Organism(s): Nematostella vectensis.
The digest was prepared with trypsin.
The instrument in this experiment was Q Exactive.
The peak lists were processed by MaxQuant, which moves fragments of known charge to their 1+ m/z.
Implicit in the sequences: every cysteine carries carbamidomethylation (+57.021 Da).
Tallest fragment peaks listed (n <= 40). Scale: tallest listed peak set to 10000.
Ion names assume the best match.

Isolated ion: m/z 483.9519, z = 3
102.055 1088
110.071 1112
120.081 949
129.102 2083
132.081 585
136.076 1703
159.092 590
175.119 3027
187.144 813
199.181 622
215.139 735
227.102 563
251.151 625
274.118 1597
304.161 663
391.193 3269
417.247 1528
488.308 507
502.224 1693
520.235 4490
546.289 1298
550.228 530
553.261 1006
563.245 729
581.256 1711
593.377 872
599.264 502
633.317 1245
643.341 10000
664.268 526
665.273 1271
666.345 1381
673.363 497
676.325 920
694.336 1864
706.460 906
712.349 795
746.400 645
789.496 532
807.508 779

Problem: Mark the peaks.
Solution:
* 102.055 = E immonium
* 110.071 = H immonium
* 175.119 = y_1
* 304.161 = y_2
* 417.247 = y_3
* 546.289 = y_4
* 593.377 = b_5
* 643.341 = y_5
* 706.460 = b_6
* 789.496 = b_7-H2O
* 807.508 = b_7

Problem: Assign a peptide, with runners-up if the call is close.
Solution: KLHITLTPEIER, 0.99

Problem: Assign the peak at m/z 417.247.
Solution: The ion observed at m/z 417.247 is y_3. It represents the last 3 residues (IER), charge 1+.

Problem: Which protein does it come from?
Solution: Choline/carnitine acyltransferase domain-containing protein (NEMVEDRAFT_v1g167183, A7S6T0), residues 426 to 437 (other genes whose proteins hold it: 1).